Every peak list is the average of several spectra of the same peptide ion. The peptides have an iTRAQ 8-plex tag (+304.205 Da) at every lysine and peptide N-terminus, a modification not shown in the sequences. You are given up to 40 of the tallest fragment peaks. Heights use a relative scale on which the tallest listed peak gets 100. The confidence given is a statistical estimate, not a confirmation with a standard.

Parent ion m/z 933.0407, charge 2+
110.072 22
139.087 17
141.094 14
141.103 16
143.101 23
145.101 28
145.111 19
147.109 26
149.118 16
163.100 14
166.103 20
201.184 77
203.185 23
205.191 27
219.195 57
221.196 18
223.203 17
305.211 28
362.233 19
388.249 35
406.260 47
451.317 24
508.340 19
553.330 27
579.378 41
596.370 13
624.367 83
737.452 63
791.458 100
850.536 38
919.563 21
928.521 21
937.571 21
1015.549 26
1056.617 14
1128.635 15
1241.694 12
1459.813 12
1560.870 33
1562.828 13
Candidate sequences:
#1 TFAIISHPDAGK: confident
PTMs: only the fixed ones
Chemical formula: C71[13C]14H137N21[15N]2O23
Backbone bonds with an ion: 10 of 11
Protein's organism: Escherichia coli
Identified fragments:
- y1, 451.32
- y2, 508.34
- y3, 579.38
- y5, 791.46
- y6, 928.52
- y7, 1015.55
- y8, 1128.64
- y11, 1459.81
- b1, 406.26
- b2, 553.33
- b3, 624.37
- b4, 737.45
- b5, 850.54
- b6, 937.57
- b6-H2O, 919.56
- b7-H2O, 1056.62
- a3, 596.37
- immonium H, 110.07
- whole tag, 305.21

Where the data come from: Source species: Escherichia coli. Fragmentation: HCD.